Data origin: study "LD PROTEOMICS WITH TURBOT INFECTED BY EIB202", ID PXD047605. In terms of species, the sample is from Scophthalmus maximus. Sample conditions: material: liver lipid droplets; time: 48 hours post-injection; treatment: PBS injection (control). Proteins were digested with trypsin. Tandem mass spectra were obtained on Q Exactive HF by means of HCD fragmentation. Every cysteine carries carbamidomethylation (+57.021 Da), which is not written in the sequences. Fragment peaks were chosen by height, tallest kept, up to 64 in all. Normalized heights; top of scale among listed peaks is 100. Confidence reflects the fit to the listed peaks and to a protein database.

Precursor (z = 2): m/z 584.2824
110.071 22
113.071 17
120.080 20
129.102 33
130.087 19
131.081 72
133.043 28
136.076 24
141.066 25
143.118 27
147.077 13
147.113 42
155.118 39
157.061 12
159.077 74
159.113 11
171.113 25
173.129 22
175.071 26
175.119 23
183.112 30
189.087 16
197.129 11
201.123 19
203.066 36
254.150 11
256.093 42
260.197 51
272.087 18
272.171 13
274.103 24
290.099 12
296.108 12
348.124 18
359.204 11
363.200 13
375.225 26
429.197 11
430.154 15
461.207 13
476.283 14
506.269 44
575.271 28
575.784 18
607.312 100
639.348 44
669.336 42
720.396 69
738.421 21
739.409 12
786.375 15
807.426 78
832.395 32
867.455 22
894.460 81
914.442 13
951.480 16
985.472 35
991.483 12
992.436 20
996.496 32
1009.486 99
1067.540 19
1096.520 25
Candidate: ASDSSITMDIK
Match probability: 99%
Modified residues: none | Formula: C47H82N12O20S | Calculated monoisotopic mass: 1166.5489 Da | Mass error: +1.1 ppm | Bonds covered: 10 of 10 | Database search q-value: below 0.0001 | Measured neutral mass: 1166.550 Da | Residues the ladder does not order: none
Fragment ions:
147.11: y1
260.20: y2
375.23: y3
506.27: y4
607.31: y5
720.40: y6
807.43: y7
894.46: y8
1009.49: y9
1096.52: y10
159.08: b2
274.10: b3
129.10: y1-H2O
130.09: y1-NH3
991.48: y9-H2O
141.07: b2-H2O
256.09: b3-H2O
430.15: b5-H2O
131.08: a2
147.08: int SS-CO
157.06: int SS-H2O
173.13: int SI-CO
175.07: int SS
183.11: int SI-H2O
201.12: int SI
203.07: int SD
272.09: int SDS-H2O
290.10: int SDS
348.12: int TMD
461.21: int ITMD
Probable co-eluting peptide: VAEEVYLSTR (2+), giving b2 171.11, y1 175.12, y3 363.20, b4 429.20, y4 476.28, y5 639.35, y7 867.46, y8 996.50, y9 1067.54